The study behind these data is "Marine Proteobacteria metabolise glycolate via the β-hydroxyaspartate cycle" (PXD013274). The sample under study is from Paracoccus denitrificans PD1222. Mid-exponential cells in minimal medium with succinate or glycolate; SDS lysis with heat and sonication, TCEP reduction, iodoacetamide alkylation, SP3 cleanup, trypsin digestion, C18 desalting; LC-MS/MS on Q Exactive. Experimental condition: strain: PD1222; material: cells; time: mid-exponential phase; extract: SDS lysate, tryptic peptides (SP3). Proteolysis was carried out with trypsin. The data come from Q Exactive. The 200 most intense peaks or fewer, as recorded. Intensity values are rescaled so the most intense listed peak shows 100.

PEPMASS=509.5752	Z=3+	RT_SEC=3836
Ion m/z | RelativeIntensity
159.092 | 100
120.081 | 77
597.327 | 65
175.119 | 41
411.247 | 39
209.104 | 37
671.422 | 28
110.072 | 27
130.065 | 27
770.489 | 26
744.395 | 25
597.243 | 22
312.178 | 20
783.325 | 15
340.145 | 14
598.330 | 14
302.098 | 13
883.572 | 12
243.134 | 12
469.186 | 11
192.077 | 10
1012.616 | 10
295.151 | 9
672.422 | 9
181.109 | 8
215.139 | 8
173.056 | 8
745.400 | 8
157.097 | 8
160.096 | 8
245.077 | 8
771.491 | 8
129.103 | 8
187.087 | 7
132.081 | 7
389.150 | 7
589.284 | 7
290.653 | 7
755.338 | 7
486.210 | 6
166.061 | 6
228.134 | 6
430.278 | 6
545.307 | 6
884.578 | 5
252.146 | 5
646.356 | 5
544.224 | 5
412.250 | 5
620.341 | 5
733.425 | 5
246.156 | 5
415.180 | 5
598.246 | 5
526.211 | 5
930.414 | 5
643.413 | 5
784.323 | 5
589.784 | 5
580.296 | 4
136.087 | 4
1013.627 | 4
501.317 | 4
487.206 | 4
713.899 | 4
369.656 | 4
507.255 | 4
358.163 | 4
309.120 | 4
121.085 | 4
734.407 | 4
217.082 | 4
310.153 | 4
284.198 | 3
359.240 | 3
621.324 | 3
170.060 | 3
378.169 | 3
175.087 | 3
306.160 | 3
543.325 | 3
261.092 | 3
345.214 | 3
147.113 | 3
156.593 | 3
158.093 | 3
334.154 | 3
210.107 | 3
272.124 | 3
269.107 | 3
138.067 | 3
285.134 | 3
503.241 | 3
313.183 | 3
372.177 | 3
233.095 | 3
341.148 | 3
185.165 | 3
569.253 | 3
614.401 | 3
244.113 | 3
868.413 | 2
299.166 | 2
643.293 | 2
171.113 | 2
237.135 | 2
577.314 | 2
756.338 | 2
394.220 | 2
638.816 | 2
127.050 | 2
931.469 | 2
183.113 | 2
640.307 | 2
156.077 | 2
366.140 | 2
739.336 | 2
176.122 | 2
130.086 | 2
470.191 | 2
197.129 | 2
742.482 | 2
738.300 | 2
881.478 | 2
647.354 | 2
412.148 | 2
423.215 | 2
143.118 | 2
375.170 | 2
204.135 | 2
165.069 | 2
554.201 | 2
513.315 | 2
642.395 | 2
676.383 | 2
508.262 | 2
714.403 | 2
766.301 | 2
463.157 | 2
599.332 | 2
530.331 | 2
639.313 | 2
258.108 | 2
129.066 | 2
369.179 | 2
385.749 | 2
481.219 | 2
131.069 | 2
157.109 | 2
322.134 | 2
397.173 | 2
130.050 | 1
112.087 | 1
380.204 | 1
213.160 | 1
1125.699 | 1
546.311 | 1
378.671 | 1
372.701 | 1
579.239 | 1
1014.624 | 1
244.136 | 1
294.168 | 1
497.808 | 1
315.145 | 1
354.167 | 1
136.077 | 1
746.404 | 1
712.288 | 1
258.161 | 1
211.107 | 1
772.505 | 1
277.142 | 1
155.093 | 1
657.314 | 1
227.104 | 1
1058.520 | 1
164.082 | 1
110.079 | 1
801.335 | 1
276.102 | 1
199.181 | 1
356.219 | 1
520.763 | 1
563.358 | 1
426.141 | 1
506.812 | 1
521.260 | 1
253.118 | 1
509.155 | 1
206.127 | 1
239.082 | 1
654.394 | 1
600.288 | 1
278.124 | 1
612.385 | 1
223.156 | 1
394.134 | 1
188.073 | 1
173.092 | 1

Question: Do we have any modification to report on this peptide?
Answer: No modifications to list.

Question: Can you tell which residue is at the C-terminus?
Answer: That is arginine (R).

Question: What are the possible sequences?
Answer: AHMEQWFWVHR, 99%

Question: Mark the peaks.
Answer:
110.07  Imm-H
112.09  Imm-R-NH3
120.08  Imm-F
121.09  Imm-F M+1
156.59  y2++
157.11  y1-H2O
158.09  y1-NH3
159.09  Imm-W
160.10  Imm-W M+1
175.12  y1
176.12  y1 M+1
181.11  a2
206.13  y3++
209.10  b2
210.11  b2 M+1
211.11  b2 M+2
233.10  internal ME-CO
237.14  internal VH
258.11  internal EQ
261.09  internal ME
269.11  internal HM
290.65  y4-NH3++
294.17  y2-H2O
295.15  y2-NH3
299.17  y4++
306.16  internal WF-CO
312.18  y2
313.18  y2 M+1
315.15  internal QW
322.13  b3-H2O
334.15  internal WF
340.15  b3
341.15  b3 M+1
372.70  y5++
389.15  internal MEQ
394.22  y3-NH3
411.25  y3
412.25  y3 M+1
423.22  internal WVH
469.19  b4
470.19  b4 M+1
526.21  internal HMEQ
569.25  a5
579.24  b5-H2O
580.30  y4-NH3
597.24  b5
597.33  y4
598.25  b5 M+1
598.33  y4 M+1
599.33  y4 M+2
744.40  y5
745.40  y5 M+1
746.40  y5 M+2
766.30  b6-NH3
783.33  b6
784.32  b6 M+1

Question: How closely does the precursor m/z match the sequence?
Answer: Since the calculated m/z is 509.5752, the error works out to 0.0 ppm.

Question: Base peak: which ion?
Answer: m/z 159.092 is due to Imm-W, that is, the immonium ion of tryptophan.

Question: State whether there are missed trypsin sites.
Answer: Zero missed sites.